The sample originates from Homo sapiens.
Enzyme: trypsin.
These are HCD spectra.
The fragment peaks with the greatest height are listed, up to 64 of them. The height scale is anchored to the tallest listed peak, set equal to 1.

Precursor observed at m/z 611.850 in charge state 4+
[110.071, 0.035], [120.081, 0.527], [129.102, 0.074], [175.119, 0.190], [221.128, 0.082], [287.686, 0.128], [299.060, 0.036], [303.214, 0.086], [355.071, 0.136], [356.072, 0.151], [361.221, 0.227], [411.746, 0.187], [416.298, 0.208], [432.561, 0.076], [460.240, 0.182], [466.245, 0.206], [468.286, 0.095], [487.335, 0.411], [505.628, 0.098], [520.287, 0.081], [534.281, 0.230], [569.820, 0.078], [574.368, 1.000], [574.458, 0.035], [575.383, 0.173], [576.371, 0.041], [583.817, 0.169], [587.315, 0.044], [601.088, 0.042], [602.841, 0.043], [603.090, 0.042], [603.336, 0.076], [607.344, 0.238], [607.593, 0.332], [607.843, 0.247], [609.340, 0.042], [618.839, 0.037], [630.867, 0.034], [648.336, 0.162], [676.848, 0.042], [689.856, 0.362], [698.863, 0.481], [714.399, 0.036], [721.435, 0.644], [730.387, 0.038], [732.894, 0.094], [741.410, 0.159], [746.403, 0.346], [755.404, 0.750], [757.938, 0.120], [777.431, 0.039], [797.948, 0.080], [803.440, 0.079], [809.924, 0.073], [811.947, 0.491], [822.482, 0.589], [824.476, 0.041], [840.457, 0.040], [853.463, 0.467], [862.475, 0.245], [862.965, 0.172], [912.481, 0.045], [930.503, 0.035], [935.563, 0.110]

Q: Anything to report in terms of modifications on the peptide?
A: Modifications to report: none.

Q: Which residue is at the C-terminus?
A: Arginine (R).

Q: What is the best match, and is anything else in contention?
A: KRDLQTSTHVETLLTFSALKR
Certainty: 90%

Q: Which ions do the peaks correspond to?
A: 175.119 (y_1), 303.214 (y_2), 416.298 (y_3), 487.335 (y_4), 574.368 (y_5), 287.686 (y_5²⁺), 721.435 (y_6), 361.221 (y_6²⁺), 822.482 (y_7), 411.746 (y_7²⁺), 935.563 (y_8), 468.286 (y_8²⁺), 757.938 (y_13²⁺), 505.628 (y_13³⁺), 930.503 (b_8), 534.281 (b_9²⁺), 583.817 (b_10²⁺), 648.336 (b_11²⁺), 432.561 (b_11³⁺), 698.863 (b_12²⁺), 466.245 (b_12³⁺), 755.404 (b_13²⁺), 811.947 (b_14²⁺), 862.475 (b_15²⁺), 630.867 (y_11-H2O²⁺), 912.481 (b_8-H2O), 689.856 (b_12-H2O²⁺), 746.403 (b_13-H2O²⁺), 803.440 (b_14-NH3²⁺), 853.463 (b_15-H2O²⁺), 607.344 (precursor-H2O⁴⁺), 607.593 (precursor-NH3⁴⁺), 110.071 (imm. H), 120.081 (imm. F), 607.843 (precursor-NH3⁴⁺ M+1)

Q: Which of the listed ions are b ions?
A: b8, b9, b10, b11, b12, b13, b14 and b15.

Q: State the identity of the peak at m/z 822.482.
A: Ion y_7 is the peak at m/z 822.482: the last 7 residues (TFSALKR), charge 1+.

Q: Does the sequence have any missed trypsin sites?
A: 3 missed: after K1, R2 and K20.

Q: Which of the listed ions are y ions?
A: y1, y2, y3, y4, y5, y6, y7, y8 and y13.